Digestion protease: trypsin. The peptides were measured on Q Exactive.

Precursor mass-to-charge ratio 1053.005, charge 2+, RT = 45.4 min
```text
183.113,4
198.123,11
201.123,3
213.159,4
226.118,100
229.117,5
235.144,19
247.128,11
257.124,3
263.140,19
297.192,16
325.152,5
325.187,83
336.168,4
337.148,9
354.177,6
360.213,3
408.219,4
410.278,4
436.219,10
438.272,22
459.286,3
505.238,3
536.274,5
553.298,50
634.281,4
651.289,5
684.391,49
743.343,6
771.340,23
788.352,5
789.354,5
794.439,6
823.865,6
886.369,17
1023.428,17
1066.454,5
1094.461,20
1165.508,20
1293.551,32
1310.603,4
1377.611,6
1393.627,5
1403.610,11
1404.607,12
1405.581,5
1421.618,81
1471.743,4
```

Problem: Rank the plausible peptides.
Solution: VYAGNEHN[Deamidated]HAAQQPQVLDI, probability 99%

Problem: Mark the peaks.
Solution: 247.128: y2; 360.213: y3; 459.286: y4; 684.391: y6; 1471.743: y13; 263.140: b2; 505.238: b5; 634.281: b6; 771.340: b7; 886.369: b8; 1023.428: b9; 1094.461: b10; 1165.508: b11; 1293.551: b12; 1421.618: b13; 823.865: b15²⁺; 229.117: y2-H2O; 794.439: y7-H2O; 1403.610: b13-H2O; 1404.607: b13-NH3; 235.144: a2; 743.343: a7; 1393.627: a13; 198.123: int QP-CO; 213.159: int VL; 226.118: int QP; 257.124: int QQ; 325.187: int PQV; 354.177: int QQP; 438.272: int PQVL; 553.298: int PQVLD